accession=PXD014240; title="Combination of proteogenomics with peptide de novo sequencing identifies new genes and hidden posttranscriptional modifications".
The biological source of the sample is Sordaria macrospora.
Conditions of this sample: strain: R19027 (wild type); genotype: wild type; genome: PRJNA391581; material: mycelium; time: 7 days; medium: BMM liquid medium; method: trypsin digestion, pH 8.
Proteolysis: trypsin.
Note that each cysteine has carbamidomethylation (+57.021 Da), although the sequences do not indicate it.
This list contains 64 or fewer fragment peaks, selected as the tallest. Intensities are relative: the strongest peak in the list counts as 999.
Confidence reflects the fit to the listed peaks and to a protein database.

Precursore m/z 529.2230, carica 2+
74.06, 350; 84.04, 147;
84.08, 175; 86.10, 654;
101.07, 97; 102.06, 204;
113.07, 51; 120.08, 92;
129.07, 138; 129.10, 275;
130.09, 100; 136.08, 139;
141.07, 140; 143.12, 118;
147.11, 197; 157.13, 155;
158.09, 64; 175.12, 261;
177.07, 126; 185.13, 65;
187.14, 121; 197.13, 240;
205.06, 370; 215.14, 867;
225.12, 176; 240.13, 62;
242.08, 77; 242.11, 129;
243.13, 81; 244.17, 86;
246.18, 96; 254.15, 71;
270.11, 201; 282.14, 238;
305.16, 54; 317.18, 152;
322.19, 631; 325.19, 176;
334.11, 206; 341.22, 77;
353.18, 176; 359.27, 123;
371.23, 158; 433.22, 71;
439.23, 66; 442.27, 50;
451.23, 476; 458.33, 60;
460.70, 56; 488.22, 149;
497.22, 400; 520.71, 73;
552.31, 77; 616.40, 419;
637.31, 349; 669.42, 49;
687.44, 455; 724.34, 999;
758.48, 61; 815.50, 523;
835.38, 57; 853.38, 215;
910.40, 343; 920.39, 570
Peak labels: y1 +R 175.12; y2 +F 322.19; y3 +E 451.23; y4 +W 637.31; y5 +S 724.34; y6 +E 853.38; y7 +G 910.40; b2 +M[Oxidation]G 205.06; b3 +E 334.11; y1-NH3 158.09; y2-NH3 305.16; y3-H2O 433.22; y6-H2O 835.38; b2-CH4SO 141.07; b3-CH4SO 270.11; a2 177.07; precursor-CH4SO 2+ 497.22; precursor-NH3 2+ 520.71; immonium E-H2O 84.04; immonium E 102.06; immonium F 120.08
Proposed peptides:
#1 M[Oxidation]GESWEFR, probability 0.99
Modifications: oxidation on M1
Calculated monoisotopic mass: 1056.4335 Da
Precursor mass error: -1.9 ppm
Intensity explained: 40%
Cleavages seen: 7 of 7
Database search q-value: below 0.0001
Protein: Amidohydrolase-related domain-containing protein (SMACR_09539, A0A8S9A0V4)